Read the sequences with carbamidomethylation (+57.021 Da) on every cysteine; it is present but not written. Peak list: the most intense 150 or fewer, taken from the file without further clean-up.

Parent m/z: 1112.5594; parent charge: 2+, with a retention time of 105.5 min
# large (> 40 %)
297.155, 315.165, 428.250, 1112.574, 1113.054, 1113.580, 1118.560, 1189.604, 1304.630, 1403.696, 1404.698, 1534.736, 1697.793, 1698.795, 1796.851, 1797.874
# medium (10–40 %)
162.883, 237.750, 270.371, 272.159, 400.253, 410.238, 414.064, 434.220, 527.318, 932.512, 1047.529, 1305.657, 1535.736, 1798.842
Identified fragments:
  434.220 y(4)
  1047.529 y(9)
  1118.560 y(10)
  1189.604 y(11)
  1304.630 y(12)
  1403.696 y(13)
  1534.736 y(14)
  1697.793 y(15)
  315.165 b(4)
  428.250 b(5)
  527.318 b(6)
  297.155 b(4)-H2O
  410.238 b(5)-H2O
  400.253 a(5)
  272.159 int SAI
  1404.698 y(13)+i
  1535.736 y(14)+i
  1698.795 y(15)+i
Sequence: GVSAIVYMVDAADQEKIEASK (prob. 99%)
Mods: none
Formula: C96H158N24O34S
Calculated mass: 2223.1093 Da
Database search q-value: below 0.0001
Organism: Homo sapiens
Neutral mass: 2223.104 Da
Order not fixed by the main ion series: G1-A4, D13-I17, E18-K21

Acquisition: Material from Homo sapiens was analysed. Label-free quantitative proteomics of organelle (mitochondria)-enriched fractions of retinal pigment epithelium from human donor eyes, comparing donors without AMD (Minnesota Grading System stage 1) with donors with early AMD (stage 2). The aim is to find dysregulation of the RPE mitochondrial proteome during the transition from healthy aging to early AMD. Sample conditions: material: retinal pigment epithelium, organelle-enriched fraction; clinical group: no AMD (Minnesota Grading System stage 1). Cleaved with trypsin. What were the spectra measured on? Orbitrap Fusion Lumos.